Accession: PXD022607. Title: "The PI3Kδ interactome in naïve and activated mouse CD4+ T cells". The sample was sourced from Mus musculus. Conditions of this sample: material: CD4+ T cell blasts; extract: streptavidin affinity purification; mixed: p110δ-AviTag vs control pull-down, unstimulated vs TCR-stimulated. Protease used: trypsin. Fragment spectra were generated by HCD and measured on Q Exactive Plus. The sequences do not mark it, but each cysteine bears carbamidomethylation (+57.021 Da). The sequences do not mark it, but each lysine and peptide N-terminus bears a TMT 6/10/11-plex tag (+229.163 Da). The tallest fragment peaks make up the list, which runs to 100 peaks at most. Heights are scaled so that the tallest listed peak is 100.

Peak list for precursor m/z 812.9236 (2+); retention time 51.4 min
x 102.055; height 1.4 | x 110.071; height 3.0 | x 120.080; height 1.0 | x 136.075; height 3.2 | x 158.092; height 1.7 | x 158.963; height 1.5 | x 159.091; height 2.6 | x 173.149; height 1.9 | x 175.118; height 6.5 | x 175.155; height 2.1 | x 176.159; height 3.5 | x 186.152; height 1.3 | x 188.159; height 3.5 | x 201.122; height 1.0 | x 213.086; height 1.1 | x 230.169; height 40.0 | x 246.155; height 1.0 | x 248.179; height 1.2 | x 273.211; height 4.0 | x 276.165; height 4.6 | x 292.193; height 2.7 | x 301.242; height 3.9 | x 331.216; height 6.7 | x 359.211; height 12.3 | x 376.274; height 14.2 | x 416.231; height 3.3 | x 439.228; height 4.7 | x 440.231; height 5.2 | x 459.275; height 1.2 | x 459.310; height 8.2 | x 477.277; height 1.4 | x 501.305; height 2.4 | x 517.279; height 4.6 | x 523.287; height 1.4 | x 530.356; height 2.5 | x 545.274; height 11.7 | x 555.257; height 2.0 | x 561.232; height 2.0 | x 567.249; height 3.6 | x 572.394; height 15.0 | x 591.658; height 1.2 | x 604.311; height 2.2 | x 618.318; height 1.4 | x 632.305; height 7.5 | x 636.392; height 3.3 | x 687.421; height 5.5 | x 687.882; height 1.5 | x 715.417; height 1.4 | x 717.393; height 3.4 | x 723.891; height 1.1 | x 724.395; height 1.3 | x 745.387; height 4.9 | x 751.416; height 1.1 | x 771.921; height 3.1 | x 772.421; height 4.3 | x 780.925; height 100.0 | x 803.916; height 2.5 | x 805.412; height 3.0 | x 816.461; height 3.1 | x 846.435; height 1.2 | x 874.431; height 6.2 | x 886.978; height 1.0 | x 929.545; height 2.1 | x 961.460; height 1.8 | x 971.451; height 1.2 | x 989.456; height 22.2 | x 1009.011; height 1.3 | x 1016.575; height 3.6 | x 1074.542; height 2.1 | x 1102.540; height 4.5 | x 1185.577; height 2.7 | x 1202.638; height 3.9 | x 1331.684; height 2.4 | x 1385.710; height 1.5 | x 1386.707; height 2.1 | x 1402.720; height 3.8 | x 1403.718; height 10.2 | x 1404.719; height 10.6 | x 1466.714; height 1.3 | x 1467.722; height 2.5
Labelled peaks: 376.274 = y1; 636.392 = y3; 751.416 = y4; 359.211 = b1; 416.231 = b2; 545.274 = b3; 632.305 = b4; 745.387 = b5; 874.431 = b6; 989.456 = b7; 1102.540 = b8; 459.310 = y2-CH4SO; 572.394 = y3-CH4SO; 687.421 = y4-CH4SO; 816.461 = y5-CH4SO; 929.545 = y6-CH4SO; 1016.575 = y7-CH4SO; 1202.638 = y9-CH4SO; 971.451 = b7-H2O; 1185.577 = b9-CH4SO; 331.216 = a1; 517.279 = a3; 604.311 = a4; 717.393 = a5; 846.435 = a6; 961.460 = a7; 1074.542 = a8; 780.925 = p-CH4SO²⁺; 803.916 = p-H2O²⁺; 102.055 = immonium E; 230.169 = tag ion
Candidate: EGESLEDLM(ox)K
Posterior probability: 99%
Formula: C63[13C]8H119N13[15N]2O25S
Explained intensity: 69%
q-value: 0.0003
Protein: Plastin-2 (Lcp1, Q61233)
Position in protein: 254-263
Taxon: Mus musculus
Precursor neutral mass: 1623.833 Da